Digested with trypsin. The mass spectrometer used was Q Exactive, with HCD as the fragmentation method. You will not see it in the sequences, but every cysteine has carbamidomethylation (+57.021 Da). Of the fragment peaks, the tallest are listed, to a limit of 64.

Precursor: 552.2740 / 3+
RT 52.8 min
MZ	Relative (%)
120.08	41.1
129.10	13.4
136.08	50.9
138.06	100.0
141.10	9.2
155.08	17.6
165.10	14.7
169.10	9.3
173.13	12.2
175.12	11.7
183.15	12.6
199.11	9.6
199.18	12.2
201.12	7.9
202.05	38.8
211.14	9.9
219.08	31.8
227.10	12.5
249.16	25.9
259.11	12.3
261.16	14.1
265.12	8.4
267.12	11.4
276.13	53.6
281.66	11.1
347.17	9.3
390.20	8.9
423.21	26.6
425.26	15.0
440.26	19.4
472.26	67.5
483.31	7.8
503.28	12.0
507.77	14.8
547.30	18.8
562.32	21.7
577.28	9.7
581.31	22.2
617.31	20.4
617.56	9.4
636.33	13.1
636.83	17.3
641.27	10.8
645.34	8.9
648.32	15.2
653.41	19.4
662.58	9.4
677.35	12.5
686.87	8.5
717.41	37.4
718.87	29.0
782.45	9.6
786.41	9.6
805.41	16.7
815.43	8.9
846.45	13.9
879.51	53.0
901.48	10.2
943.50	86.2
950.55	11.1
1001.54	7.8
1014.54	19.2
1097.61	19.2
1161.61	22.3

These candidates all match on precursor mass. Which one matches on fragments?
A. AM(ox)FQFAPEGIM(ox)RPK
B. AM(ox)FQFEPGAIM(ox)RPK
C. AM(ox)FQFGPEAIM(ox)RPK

Choose A, AM(ox)FQFAPEGIM(ox)RPK. Matched ions (b and y): 13 for A, 9 for B and 9 for C.

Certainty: 99%
Fragment assignments: 120.08 is immonium F; 129.10 is y1-H2O; 155.08 is b2-CH4SO; 219.08 is b2; 347.17 is internal-QFA; 440.26 is y8-CH4SO++; 472.26 is y8++; 507.77 is y9++; 547.30 is y4; 577.28 is b5-CH4SO; 581.31 is y10++; 636.33 is y11-H2O++; 636.83 is y11-NH3++; 641.27 is b5; 645.34 is y11++; 648.32 is b6-CH4SO; 653.41 is y6-CH4SO; 686.87 is y12-CH4SO++; 717.41 is y6; 718.87 is y12++; 782.45 is y7-CH4SO; 846.45 is y7; 879.51 is y8-CH4SO; 943.50 is y8; 950.55 is y9-CH4SO; 1014.54 is y9; 1097.61 is y10-CH4SO; 1161.61 is y10